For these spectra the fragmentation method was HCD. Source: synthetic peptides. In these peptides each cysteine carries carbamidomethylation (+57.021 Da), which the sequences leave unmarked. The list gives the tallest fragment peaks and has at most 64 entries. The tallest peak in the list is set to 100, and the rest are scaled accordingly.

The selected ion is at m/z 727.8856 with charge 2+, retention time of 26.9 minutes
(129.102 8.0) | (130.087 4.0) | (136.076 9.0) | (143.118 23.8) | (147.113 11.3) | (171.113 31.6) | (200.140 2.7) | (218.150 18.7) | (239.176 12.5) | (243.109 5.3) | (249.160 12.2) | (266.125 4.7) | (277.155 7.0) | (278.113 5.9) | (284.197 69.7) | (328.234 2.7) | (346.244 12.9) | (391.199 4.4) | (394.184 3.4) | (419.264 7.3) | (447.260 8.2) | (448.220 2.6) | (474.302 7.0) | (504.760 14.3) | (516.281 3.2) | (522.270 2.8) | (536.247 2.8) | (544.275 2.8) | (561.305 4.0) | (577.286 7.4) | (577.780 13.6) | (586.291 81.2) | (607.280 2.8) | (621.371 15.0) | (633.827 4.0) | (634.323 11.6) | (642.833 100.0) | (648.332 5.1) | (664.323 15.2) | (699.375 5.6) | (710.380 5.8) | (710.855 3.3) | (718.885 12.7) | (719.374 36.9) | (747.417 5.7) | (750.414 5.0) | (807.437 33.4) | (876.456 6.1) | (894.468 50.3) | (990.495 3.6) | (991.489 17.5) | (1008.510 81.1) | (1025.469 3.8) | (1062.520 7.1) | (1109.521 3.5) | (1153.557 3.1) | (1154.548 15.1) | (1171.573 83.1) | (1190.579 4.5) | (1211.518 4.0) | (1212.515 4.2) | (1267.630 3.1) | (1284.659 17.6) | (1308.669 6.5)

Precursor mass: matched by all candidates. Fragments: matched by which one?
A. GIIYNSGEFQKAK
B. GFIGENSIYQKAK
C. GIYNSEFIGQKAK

A: GIIYNSGEFQKAK.

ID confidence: near certain
Fragment matches: 642.833 (y11^2+); 1171.573 (y10); 586.291 (y10^2+); 1008.510 (y9); 284.197 (b3); 894.468 (y8); 719.374 (precursor-NH3^2+); 807.437 (y7); 171.113 (b2); 143.118 (a2); 218.150 (y2); 1284.659 (y11); 991.489 (y9-NH3); 1154.548 (y10-NH3); 621.371 (y5); 504.760 (y9^2+); 577.780 (y10-NH3^2+); 346.244 (y3); 718.885 (precursor-H2O^2+); 249.160 (int IY-CO); 634.323 (y11-NH3^2+); 147.113 (y1); 136.076 (Y immonium); 447.260 (b4); 129.102 (y1-H2O); 577.286 (y10-H2O^2+); 419.264 (a4); 277.155 (int IY); 474.302 (y4); 1308.669 (b12); 876.456 (y8-H2O); 278.113 (int YN); 699.375 (y12^2+); 648.332 (b6); 750.414 (y6); 391.199 (int IYN); 130.087 (y1-NH3); 633.827 (y11-H2O^2+); 561.305 (b5); 990.495 (y9-H2O); 1109.521 (b10); 1267.630 (y11-NH3); 1153.557 (y10-H2O); 544.275 (b5-NH3); 200.140 (y2-H2O); 328.234 (y3-H2O)